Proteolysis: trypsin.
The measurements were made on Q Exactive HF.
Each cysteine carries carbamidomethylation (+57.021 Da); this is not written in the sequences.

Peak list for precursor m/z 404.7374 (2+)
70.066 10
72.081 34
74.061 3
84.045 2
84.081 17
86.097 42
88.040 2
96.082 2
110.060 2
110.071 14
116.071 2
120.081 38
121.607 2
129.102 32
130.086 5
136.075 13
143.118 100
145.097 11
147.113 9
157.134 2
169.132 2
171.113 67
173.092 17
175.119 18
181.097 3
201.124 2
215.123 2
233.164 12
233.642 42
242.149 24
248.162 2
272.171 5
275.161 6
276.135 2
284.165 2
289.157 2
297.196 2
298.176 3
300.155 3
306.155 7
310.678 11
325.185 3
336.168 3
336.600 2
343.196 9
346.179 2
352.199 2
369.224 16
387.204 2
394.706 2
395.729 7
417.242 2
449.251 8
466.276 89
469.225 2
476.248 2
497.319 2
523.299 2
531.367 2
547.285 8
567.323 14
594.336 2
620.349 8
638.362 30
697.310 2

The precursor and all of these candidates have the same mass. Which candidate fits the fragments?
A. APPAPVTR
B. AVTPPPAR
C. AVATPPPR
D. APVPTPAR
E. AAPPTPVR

AVATPPPR, choice C. Per candidate, the matched b and y ions number 3 for A, 4 for B, 11 for C, 2 for D and 2 for E.

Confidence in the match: 0.99
Annotation: 70.07 is imm(P) | 72.08 is imm(V) | 74.06 is imm(T) | 143.12 is a2+ | 145.10 is int. AT-CO | 171.11 is b2+ | 173.09 is int. AT | 175.12 is y1+ | 233.64 is y4++ | 242.15 is b3+ | 272.17 is y2+ | 275.16 is y5-H2O++ | 284.17 is y5++ | 310.68 is y6-H2O++ | 325.19 is b4-H2O+ | 343.20 is b4+ | 352.20 is y3-NH3+ | 369.22 is y3+ | 395.73 is parent-H2O++ | 449.25 is y4-NH3+ | 466.28 is y4+ | 567.32 is y5+ | 620.35 is y6-H2O+ | 638.36 is y6+